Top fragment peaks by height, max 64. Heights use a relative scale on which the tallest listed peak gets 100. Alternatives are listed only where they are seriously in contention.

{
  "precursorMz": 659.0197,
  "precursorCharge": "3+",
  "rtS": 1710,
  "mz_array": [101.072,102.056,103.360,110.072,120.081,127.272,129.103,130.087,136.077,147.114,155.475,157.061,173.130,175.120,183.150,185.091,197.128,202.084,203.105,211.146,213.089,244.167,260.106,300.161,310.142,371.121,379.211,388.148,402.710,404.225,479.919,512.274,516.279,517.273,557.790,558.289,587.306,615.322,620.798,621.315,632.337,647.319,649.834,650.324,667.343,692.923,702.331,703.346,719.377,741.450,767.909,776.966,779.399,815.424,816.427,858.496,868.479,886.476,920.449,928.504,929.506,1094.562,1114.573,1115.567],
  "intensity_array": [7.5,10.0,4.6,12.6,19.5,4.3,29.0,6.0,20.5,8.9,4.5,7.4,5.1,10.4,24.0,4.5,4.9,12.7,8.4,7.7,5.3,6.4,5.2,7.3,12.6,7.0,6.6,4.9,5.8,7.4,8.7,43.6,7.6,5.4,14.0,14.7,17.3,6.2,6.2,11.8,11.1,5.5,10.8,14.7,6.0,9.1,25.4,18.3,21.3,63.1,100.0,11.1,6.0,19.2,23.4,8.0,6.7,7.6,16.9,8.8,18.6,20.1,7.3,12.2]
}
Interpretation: ETPIPPVFPEHVIDASAR
ID confidence: fairly high
Runners-up: none close
Modified residues: none; Monoisotopic mass: 1974.0211 Da; Cleavages seen: 8 of 17; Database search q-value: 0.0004
Peak identities: 175.120 -> y(1), 404.225 -> y(4), 632.337 -> y(6), 868.479 -> y(8), 1094.562 -> y(10), 621.315 -> y(11)++, 719.377 -> y(13)++, 767.909 -> y(14)++, 213.089 -> b(2)-H2O, 310.142 -> b(3)-H2O, 102.056 -> a(1), 203.105 -> a(2), 300.161 -> a(3), 667.343 -> PPVFPE internal, 110.072 -> imm H, 120.081 -> imm F

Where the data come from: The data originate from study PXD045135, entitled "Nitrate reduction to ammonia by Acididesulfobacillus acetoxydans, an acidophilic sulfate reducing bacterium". Sample organism: Acididesulfobacillus acetoxydans. Sample details: strain: DSM 29876; material: cells; medium: anoxic basal medium with glycerol and yeast extract; time: mid-exponential phase; treatment: nitrate as electron acceptor (20 mM nitrate). The sample was digested using trypsin. Instrument and fragmentation method: Orbitrap Exploris 480, HCD.